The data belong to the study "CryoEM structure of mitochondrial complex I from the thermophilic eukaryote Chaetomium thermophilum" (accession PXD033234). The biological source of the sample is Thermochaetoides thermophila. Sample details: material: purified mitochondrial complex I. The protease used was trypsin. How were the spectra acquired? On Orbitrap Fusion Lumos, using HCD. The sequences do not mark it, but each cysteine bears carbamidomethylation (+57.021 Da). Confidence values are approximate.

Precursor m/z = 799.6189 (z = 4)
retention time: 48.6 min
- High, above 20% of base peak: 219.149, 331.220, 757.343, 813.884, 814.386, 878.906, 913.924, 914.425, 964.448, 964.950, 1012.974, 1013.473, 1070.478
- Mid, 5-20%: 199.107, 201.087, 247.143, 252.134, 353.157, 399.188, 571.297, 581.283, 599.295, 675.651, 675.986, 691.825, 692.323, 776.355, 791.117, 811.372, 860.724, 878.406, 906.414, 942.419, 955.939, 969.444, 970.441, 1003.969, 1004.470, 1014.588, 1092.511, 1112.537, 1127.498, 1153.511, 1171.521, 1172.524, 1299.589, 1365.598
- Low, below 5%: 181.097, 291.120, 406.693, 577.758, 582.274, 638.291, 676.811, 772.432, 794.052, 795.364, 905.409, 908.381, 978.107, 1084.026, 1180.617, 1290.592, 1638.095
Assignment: FVNTHPDMAGTPTAEIMSEMLEFEADRR
Est. probability: 90%
Monoisotopic mass: 3194.4471 Da | Mass error: -0.2 ppm | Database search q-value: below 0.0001 | Protein's organism: Chaetomium thermophilum | Neutral mass: 3194.446 Da
Peak labels: 181.097 [int(TP-H2O)], 199.107 [int(TP)], 201.087 [int(AE)], 219.149 [a2], 247.143 [b2], 331.220 [y2], 353.157 [int(NTH)], 399.188 [int(PTAE)], 571.297 [a5], 581.283 [b5-H2O], 599.295 [b5], 675.651 [y17^3+], 675.986 [y17^3+ M+1], 691.825 [y11^2+], 692.323 [y11^2+ M+1], 757.343 [y12^2+], 795.364 [parent-NH3^4+], 811.372 [b7], 813.884 [y13^2+], 814.386 [y13^2+ M+1], 878.406 [y14^2+], 878.906 [y14^2+ M+1], 905.409 [y7-NH3], 913.924 [y15^2+], 914.425 [a8], 942.419 [b8], 955.939 [y16-NH3^2+], 964.448 [y16^2+], 964.950 [y16^2+ M+1], 1003.969 [y17-H2O^2+], 1004.470 [y17-NH3^2+], 1012.974 [y17^2+], 1013.473 [y17^2+ M+1], 1070.478 [b10], 1153.511 [b11-H2O], 1171.521 [b11], 1172.524 [b11 M+1]